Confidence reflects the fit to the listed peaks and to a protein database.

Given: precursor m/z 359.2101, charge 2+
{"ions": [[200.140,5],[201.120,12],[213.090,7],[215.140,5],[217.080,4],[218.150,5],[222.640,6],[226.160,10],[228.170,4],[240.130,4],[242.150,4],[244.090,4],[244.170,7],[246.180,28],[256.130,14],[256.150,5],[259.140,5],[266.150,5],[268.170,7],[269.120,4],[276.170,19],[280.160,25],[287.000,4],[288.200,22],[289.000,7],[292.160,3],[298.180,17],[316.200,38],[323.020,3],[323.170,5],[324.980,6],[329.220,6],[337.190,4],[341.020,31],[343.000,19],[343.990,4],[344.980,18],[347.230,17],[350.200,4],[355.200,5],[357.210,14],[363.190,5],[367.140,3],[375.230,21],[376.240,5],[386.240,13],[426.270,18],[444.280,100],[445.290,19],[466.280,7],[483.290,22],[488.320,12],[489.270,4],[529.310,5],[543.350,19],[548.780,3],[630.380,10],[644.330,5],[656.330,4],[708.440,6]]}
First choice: SSVPTVK - 0.99
Modifications: none | Elemental formula: C31H56N8O11 | Monoisotopic mass: 716.4069 Da | Explained intensity: 32% | Cleavages seen: 5 of 6 | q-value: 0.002 | Taxon: Rattus norvegicus | Residues whose order the peaks leave open: V6-K7
What each peak is: {"444.280": "y(4)", "246.180": "y(2)", "543.350": "y(5)", "426.270": "y(4)-H2O", "347.230": "y(3)", "256.130": "b(3)-H2O", "630.380": "y(6)", "329.220": "y(3)-H2O", "350.200": "parent-H2O^2", "228.170": "y(2)-H2O"}

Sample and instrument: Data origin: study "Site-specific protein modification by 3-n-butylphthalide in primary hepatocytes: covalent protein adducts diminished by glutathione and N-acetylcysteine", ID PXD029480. The sample was prepared from Rattus norvegicus. Primary rat hepatocyte proteins digested and analysed by LC-MS/MS on a Q Exactive HF-X to identify 3-OH-NBP-modified Cys, Lys and Ser sites. The proteins were cleaved with trypsin. MS instrument: Q Exactive HF-X.